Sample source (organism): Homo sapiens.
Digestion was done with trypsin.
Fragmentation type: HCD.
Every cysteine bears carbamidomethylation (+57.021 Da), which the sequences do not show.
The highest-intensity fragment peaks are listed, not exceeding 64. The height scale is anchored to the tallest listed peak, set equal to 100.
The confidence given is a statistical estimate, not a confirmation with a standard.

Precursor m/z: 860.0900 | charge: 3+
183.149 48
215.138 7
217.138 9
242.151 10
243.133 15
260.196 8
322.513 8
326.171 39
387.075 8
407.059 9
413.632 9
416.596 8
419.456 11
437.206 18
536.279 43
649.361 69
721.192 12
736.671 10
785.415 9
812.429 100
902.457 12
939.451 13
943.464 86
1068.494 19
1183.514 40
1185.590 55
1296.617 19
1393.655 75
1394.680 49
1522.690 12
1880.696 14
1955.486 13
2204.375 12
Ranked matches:
* HGLEVIYMIEPIDEYCVQQ[+0.9840]LK - about even, 50%
* HGLEVIYMIEPIDEYCVQ[+0.9840]QLK - about even, 50%
Positional isomers that this scan does not fully resolve.
Source protein: Heat shock protein HSP 90-alpha (HSP90AA1, P07900)
Protein positions: 514-534
Neutral mass: 2577.248 Da
Assignments (top candidate): 260.196: y2, 939.451: y7, 1068.494: y8, 1183.514: y9, 1296.617: y10, 1393.655: y11, 1522.690: y12, 437.206: b4, 536.279: b5, 649.361: b6, 812.429: b7, 943.464: b8, 1185.590: b10, 215.138: int LE-CO, 243.133: int LE, 326.171: int PID